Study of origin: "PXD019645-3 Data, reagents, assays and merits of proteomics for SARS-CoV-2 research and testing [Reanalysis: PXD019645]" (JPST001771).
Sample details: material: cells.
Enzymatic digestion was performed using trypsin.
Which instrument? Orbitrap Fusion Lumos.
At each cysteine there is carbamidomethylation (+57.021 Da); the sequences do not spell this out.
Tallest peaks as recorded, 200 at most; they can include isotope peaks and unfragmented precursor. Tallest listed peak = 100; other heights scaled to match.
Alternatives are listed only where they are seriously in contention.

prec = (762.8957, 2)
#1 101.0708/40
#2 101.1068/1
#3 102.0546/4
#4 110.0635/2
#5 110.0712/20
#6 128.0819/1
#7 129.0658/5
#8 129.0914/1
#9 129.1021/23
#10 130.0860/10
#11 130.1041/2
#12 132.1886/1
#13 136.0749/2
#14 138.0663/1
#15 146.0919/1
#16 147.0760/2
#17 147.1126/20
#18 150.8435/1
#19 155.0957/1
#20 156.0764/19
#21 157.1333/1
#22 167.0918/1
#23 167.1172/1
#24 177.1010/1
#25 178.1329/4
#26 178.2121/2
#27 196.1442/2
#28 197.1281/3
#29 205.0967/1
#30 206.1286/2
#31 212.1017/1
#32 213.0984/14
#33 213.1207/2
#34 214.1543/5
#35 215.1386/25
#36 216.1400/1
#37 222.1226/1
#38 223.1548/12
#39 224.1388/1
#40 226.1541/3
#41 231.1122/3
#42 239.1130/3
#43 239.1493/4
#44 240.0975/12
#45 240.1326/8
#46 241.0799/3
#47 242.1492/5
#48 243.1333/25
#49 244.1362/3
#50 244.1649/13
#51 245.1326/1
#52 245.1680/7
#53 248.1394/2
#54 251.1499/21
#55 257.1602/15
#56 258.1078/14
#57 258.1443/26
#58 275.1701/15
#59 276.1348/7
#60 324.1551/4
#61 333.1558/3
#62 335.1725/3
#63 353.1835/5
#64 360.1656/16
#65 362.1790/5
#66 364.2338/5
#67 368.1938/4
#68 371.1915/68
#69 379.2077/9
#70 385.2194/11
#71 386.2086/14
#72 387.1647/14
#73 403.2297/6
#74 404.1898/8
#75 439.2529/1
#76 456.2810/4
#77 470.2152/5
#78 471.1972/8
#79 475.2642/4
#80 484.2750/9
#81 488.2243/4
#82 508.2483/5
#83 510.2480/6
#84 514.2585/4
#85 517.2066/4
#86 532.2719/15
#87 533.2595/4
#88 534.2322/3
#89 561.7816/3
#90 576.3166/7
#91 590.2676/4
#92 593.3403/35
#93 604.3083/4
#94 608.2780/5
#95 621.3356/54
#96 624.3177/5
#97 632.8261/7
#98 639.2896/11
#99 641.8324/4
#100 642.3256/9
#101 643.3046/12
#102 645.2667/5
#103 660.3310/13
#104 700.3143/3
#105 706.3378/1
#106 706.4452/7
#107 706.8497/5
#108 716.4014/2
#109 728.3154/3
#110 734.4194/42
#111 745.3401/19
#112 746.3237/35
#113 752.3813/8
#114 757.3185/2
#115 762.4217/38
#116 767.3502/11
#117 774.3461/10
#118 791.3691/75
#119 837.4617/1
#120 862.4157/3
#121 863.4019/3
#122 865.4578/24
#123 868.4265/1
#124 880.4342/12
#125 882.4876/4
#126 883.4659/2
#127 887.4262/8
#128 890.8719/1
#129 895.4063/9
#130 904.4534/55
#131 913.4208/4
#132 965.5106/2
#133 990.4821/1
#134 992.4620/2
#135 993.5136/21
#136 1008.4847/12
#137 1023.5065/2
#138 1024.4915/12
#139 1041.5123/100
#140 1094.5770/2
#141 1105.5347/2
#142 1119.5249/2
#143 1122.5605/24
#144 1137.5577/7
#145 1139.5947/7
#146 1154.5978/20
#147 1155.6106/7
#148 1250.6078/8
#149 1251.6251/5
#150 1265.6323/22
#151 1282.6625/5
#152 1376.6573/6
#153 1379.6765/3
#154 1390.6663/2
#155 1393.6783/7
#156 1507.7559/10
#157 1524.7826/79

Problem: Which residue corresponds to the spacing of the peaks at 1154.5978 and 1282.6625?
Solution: Measured gap 128.0647 versus residue mass 128.0586: a match to glutamine (Q).

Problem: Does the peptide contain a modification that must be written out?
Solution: No.

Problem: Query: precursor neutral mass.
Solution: It comes to 1523.777 Da, via (m/z − 1.00728) × 2.

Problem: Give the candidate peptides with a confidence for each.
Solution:
1. LEQLHIMQEQQK | 99%

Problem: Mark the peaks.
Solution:
ion	m/z
y1	147.11
y2	275.17
y3	403.23
y4	532.27
y5	660.33
y6	791.37
y7	904.45
y8	1041.51
y9	1154.60
y10	1282.66
y10^2	641.83
b2	243.13
b3	371.19
b4	484.28
b5	621.34
b6	734.42
b7	865.46
b8	993.51
b9	1122.56
b9^2	561.78
b10	1250.61
y1-H2O	129.10
y1-NH3	130.09
y2-H2O	257.16
y2-NH3	258.14
y3-H2O	385.22
y4-H2O	514.26
y5-H2O	642.33
y5-NH3	643.30
y6-NH3	774.35
y7-NH3	887.43
y8-H2O	1023.51
y8-NH3	1024.49
y9-NH3	1137.56
y10-NH3	1265.63
y10-H2O^2	632.83
y11-H2O	1393.68
b3-H2O	353.18
b5-NH3	604.31
b6-H2O	716.40
b9-NH3	1105.53
a2	215.14
a4	456.28
a5	593.34
a7	837.46
p	1524.78
QL-CO internal	214.15
LH-CO internal	223.15
EQ-H2O internal	240.10
QL internal	242.15
IM internal	245.13
LH internal	251.15
EQ internal	258.11
LHI internal	364.23
QLH internal	379.21
EQLH internal	508.25
HIMQ internal	510.25
MQEQ internal	517.21
immonium Q	101.07
immonium K	101.11
immonium E	102.05
immonium H	110.07
y1-H2O+i	130.10
a2+i	216.14
b2+i	244.14
y9+i	1155.61

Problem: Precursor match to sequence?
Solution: The calculated m/z equals 762.8956; accordingly, the error equals +0.2 ppm.

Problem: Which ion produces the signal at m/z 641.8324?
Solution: Identity of m/z 641.8324: y10^2 - the last 10 residues (QLHIMQEQQK), charge 2+.